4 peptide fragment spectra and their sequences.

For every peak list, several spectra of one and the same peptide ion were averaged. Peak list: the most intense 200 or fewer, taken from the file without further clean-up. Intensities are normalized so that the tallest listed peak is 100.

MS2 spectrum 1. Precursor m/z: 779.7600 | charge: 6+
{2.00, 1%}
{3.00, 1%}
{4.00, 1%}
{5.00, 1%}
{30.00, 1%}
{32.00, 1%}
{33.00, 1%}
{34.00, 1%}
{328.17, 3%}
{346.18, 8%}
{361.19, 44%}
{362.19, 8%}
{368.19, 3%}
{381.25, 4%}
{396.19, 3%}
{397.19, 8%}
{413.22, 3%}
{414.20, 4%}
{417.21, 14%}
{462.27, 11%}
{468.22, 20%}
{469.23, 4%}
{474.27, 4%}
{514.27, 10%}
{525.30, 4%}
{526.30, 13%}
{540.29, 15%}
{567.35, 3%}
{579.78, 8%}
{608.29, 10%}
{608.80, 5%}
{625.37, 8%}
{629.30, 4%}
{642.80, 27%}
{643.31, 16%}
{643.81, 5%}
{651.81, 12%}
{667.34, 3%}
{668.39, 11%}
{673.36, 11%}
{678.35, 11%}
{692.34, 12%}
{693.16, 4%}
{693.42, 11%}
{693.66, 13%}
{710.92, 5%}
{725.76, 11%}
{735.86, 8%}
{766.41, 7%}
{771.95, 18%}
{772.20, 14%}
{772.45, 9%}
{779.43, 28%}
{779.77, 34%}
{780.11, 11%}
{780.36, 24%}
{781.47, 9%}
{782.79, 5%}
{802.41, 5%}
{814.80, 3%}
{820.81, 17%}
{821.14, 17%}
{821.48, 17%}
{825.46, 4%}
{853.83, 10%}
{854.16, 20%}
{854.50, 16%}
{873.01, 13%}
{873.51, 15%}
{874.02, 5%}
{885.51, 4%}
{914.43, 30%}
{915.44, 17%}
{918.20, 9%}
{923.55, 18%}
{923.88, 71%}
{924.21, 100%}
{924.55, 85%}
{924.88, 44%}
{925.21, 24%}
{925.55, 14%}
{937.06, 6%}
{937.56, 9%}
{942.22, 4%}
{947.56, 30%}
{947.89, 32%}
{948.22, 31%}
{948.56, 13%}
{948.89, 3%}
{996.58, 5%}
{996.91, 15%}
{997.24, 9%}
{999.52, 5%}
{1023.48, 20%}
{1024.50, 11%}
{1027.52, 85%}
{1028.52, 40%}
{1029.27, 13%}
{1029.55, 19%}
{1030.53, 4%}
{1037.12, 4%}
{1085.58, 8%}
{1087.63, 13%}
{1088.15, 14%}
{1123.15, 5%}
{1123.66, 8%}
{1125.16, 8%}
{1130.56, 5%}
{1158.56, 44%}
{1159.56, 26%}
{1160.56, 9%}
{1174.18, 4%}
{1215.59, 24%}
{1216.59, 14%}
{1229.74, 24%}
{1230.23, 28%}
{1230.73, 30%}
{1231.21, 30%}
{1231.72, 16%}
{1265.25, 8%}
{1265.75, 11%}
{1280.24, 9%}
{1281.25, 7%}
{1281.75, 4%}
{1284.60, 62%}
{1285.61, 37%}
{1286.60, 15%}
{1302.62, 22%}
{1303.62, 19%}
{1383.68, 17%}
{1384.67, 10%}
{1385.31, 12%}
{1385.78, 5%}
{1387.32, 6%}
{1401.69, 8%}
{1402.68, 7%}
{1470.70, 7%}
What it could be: {"NFVLSHTDLMGSVSTPFAPIVNTATSLKPVRQLLDAALKIDHR": 0.99}
Monoisotopic mass: 4672.5163 Da
Residues whose order the peaks leave open: N1-V3, S5-D8, S14-P16, P19-I20, S26-L27, P29-D35, I40-R43
Explained peaks: 540.29 y4, 668.39 y5 +K, 781.47 y6 +L, 923.55 y8 +AA, 462.27 y8^2, 873.01 y15^2, 937.06 y16^2 +K, 1037.12 y18^2 +SL, 1087.63 y19^2 +T, 1123.15 y20^2 +A, 782.79 y21^3 +T, 820.81 y22^3 +N, 1280.24 y23^2 +V, 853.83 y23^3, 1385.31 y25^2 +PI, 923.88 y25^3, 947.56 y26^3 +A, 996.58 y27^3 +F, 361.19 b3 +NFV, 474.27 b4 +L, 914.43 b8, 1027.52 b9 +L, 514.27 b9^2, 1158.56 b10 +M, 579.78 b10^2, 1215.59 b11 +G, 608.29 b11^2, 1302.62 b12 +S, 651.81 b12^2, 1401.69 b13 +V, 1284.60 b12-H2O, 642.80 b12-H2O^2, 1383.68 b13-H2O, 692.34 b13-H2O^2, 1470.70 b14-H2O, 735.86 b14-H2O^2, 999.52 a9, 1130.56 a10, 779.77 precursor^6, 328.17 TPF-H2O internal, 346.18 TPF internal, 381.25 APIV internal, 413.22 PFAP internal, 417.21 TPFA internal, 525.30 PIVNT internal, 526.30 PFAPI internal, 625.37 PFAPIV internal, 362.19 b3 iso1, 608.80 b11^2 iso1, 643.31 b12-H2O^2 iso1, 643.81 b12-H2O^2 iso2, 821.14 y22^3 iso1, 821.48 y22^3 iso2, 854.16 y23^3 iso1, 854.50 y23^3 iso2, 873.51 y15^2 iso1, 874.02 y15^2 iso2, 915.44 b8 iso1, 924.21 y25^3 iso1, 924.55 y25^3 iso2, 924.88 y25^3 iso3, 937.56 y16^2 iso1, 947.89 y26^3 iso1, 948.22 y26^3 iso2, 948.56 y26^3 iso3, 996.91 y27^3 iso1, 997.24 y27^3 iso2, 1028.52 b9 iso1, 1088.15 y19^2 iso1, 1123.66 y20^2 iso1, 1159.56 b10 iso1, 1160.56 b10 iso2, 1216.59 b11 iso1, 1285.61 b12-H2O iso1, 1286.60 b12-H2O iso2, 1303.62 b12 iso1, 1384.67 b13-H2O iso1, 1402.68 b13 iso1

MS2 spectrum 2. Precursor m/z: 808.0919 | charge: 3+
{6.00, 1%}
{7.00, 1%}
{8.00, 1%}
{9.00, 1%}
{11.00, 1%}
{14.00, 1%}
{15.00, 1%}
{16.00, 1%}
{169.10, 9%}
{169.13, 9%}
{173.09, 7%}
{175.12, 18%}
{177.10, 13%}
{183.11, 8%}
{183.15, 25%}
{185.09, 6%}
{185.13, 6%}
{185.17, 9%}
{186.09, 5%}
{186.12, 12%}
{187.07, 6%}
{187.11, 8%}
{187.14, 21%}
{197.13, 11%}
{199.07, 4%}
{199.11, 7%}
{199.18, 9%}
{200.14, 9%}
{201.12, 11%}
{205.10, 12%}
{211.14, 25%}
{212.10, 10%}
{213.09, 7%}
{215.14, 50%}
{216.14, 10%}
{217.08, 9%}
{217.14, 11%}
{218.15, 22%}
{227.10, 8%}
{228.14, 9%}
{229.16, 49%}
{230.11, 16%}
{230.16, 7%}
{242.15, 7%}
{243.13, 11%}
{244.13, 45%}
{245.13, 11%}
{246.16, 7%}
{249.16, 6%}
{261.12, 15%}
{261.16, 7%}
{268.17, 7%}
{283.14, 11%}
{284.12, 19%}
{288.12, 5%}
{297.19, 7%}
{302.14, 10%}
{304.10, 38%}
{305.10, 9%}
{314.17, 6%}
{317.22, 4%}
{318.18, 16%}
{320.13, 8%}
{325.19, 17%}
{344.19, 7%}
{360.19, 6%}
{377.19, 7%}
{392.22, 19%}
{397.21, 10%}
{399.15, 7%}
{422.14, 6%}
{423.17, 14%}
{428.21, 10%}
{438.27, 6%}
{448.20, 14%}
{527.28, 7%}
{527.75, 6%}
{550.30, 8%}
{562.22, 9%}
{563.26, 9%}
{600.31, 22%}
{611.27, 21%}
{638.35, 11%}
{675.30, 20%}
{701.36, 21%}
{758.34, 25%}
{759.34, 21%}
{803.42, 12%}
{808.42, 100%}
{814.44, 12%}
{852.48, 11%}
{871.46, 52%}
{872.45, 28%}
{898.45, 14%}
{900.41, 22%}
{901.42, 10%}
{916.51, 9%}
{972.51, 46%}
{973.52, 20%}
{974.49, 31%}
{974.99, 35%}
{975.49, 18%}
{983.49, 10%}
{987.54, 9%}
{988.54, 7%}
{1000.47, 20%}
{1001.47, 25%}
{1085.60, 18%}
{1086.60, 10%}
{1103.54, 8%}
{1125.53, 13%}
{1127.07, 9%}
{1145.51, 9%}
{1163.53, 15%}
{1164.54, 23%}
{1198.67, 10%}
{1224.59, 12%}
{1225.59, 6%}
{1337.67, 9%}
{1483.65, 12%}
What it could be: {"PADDYLPQPGAVLITGITPQEAR": 0.99}
Monoisotopic mass: 2421.2540 Da
Residues whose order the peaks leave open: P1-A2, P7-Q8, P9-A11, P19-E21
Explained peaks: 175.12 y1 +R, 246.16 y2 +A, 600.31 y5 +PQE, 701.36 y6 +T, 814.44 y7 +I, 871.46 y8 +G, 972.51 y9 +T, 1085.60 y10 +I, 1198.67 y11 +L, 169.10 b2 +PA, 284.12 b3 +D, 399.15 b4 +D, 562.22 b5 +Y, 675.30 b6 +L, 900.41 b8 +PQ, 1125.53 b11 +PGA, 1224.59 b12 +V, 1337.67 b13 +L, 228.14 GAV internal, 283.14 QPG internal, 325.19 PGAV internal, 438.27 PGAVL internal, 550.30 PQPGAV internal, 901.42 b8 iso1, 973.52 y9 iso1, 1086.60 y10 iso1, 1225.59 b12 iso1

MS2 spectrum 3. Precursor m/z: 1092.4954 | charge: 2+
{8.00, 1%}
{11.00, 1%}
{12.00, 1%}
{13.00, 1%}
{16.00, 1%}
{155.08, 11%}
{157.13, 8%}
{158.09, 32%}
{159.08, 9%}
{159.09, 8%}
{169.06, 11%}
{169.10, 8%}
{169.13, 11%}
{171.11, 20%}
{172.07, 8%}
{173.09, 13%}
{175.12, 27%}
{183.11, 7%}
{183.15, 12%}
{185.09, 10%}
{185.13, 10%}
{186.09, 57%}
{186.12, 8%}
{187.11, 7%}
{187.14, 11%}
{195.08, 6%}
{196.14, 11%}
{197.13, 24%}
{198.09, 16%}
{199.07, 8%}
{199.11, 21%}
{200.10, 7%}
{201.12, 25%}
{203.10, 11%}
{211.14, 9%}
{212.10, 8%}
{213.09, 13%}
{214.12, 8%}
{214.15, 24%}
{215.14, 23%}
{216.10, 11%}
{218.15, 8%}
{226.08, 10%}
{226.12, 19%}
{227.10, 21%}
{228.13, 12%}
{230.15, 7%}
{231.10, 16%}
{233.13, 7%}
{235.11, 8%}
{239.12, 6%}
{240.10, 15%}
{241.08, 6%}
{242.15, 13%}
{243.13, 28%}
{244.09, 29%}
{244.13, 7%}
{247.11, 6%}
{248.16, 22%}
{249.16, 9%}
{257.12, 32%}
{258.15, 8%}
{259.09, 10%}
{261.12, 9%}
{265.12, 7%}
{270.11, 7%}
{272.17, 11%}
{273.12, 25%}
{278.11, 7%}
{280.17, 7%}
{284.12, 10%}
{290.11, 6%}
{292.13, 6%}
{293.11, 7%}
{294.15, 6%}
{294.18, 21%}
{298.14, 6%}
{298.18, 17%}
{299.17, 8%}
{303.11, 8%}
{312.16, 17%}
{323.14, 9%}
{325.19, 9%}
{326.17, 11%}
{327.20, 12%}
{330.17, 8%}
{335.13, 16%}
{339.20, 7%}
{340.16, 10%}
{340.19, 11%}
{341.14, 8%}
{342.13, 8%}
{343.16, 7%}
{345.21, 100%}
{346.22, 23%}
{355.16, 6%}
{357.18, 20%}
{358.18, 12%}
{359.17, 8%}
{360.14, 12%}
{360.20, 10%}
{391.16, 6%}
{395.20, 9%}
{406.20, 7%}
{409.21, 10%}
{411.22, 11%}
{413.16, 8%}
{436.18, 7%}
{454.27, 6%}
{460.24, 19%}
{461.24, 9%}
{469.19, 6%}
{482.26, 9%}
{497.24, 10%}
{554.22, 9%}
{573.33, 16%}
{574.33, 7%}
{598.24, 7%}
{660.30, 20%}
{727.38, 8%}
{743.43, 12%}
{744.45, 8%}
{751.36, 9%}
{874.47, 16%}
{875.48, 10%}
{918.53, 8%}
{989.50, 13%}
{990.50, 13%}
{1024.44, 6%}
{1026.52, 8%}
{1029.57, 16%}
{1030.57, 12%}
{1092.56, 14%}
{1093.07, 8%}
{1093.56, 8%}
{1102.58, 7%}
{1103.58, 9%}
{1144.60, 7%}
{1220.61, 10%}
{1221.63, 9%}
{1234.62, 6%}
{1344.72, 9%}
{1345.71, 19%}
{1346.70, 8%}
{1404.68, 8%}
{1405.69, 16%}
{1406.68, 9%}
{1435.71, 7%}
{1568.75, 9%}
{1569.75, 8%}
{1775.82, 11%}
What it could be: {"NAATEEYGN[Deamidated]MIDMGILDPTK": 0.99}
Monoisotopic mass: 2182.9762 Da
Residues whose order the peaks leave open: N1-A2, T4-E6, G8-M10, G14-I15, T19-K20
Explained peaks: 248.16 y2 +TK, 345.21 y3 +P, 460.24 y4 +D, 573.33 y5 +L, 743.43 y7 +GI, 874.47 y8 +M, 989.50 y9 +D, 1102.58 y10 +I, 1405.69 y13 +GN[Deamidated]M, 1568.75 y14 +Y, 186.09 b2 +NA, 257.12 b3 +A, 230.15 y2-H2O, 327.20 y3-H2O, 169.06 b2-NH3, 239.12 b3-H2O, 240.10 b3-NH3, 340.16 b4-H2O, 341.14 b4-NH3, 598.24 b6-H2O, 158.09 a2, 226.12 AAT-H2O internal, 244.13 AAT internal, 326.17 LDP internal, 342.13 TEE-H2O internal, 360.14 TEE internal, 249.16 y2 iso1, 346.22 y3 iso1, 461.24 y4 iso1, 574.33 y5 iso1, 875.48 y8 iso1, 990.50 y9 iso1, 1103.58 y10 iso1, 1406.68 y13 iso1, 1569.75 y14 iso1

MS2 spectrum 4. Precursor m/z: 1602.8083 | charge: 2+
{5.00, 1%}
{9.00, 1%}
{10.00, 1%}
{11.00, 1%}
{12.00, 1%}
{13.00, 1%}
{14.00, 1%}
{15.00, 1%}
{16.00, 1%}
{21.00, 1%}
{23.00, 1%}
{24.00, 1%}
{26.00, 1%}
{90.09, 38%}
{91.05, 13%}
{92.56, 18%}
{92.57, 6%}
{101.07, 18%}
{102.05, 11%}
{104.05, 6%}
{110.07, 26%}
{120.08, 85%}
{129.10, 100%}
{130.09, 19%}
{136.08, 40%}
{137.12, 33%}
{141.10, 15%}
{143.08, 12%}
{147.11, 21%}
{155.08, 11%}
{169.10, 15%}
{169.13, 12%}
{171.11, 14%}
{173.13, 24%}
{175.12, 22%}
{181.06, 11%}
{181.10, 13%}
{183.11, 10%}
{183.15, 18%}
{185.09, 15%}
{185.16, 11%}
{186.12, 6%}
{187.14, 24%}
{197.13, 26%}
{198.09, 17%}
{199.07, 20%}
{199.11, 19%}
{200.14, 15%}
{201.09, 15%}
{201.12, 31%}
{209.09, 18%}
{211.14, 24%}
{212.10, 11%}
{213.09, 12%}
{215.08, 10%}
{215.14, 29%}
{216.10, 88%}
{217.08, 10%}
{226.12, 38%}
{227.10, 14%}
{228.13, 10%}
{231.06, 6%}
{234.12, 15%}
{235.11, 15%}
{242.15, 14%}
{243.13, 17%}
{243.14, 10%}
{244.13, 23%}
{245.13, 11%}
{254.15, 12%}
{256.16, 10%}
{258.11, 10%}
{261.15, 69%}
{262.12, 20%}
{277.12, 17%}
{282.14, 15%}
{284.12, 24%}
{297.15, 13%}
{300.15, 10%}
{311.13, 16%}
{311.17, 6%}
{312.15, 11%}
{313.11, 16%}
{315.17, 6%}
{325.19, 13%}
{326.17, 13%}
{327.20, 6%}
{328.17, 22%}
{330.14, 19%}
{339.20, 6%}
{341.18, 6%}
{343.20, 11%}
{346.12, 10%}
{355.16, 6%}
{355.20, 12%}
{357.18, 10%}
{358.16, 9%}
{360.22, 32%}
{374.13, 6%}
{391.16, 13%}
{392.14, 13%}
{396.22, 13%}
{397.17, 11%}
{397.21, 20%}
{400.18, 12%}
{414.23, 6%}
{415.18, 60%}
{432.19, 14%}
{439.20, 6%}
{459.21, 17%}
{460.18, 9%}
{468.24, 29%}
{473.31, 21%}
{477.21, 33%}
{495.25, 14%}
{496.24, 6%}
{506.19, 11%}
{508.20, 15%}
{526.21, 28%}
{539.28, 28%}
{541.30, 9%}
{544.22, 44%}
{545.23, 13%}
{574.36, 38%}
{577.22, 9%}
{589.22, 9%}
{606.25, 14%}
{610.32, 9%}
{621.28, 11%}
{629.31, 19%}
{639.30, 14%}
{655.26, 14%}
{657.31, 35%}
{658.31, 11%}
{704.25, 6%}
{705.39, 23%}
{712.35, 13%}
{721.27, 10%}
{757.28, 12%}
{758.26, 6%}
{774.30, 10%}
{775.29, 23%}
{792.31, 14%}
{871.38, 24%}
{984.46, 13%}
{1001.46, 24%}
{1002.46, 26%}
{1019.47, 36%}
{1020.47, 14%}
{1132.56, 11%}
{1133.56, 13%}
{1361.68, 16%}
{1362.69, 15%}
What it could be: {"NTNFEDAKVLAEQALAQPTTDELMTLVNK": 0.99}
Monoisotopic mass: 3203.6020 Da
Residues whose order the peaks leave open: N1-T2, K8-V9, A11-Q17, P18-L23
Explained peaks: 147.11 y1 +K, 261.15 y2 +N, 360.22 y3 +V, 473.31 y4 +L, 574.36 y5 +T, 705.39 y6 +M, 1361.68 y12, 216.10 b2 +NT, 330.14 b3 +N, 477.21 b4 +F, 606.25 b5 +E, 721.27 b6 +D, 792.31 b7 +A, 1019.47 b9 +KV, 1132.56 b10 +L, 129.10 y1-H2O, 130.09 y1-NH3, 243.14 y2-H2O, 244.13 y2-NH3, 343.20 y3-NH3, 198.09 b2-H2O, 199.07 b2-NH3, 313.11 b3-NH3, 460.18 b4-NH3, 589.22 b5-NH3, 704.25 b6-NH3, 774.30 b7-H2O, 775.29 b7-NH3, 1001.46 b9-H2O, 256.16 ALA internal, 282.14 PTT-H2O internal, 297.15 AQP internal, 300.15 PTT internal, 315.17 DAK internal, 327.20 LVN internal, 346.12 TDE internal, 358.16 DEL internal, 374.13 FED-H2O internal, 391.16 NFE internal, 392.14 FED internal, 400.18 AEQA internal, 414.23 DAKV internal, 415.18 PTTD internal, 459.21 TDEL internal, 506.19 NFED internal, 544.22 PTTDE internal, 657.31 PTTDEL internal, 101.07 immonium Q, 102.05 immonium E, 104.05 immonium M, 120.08 immonium F, 545.23 PTTDE internal iso1, 658.31 PTTDEL internal iso1, 1002.46 b9-H2O iso1, 1020.47 b9 iso1, 1133.56 b10 iso1, 1362.69 y12 iso1

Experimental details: Sample source (organism): Escherichia coli. How were the ions fragmented? By HCD.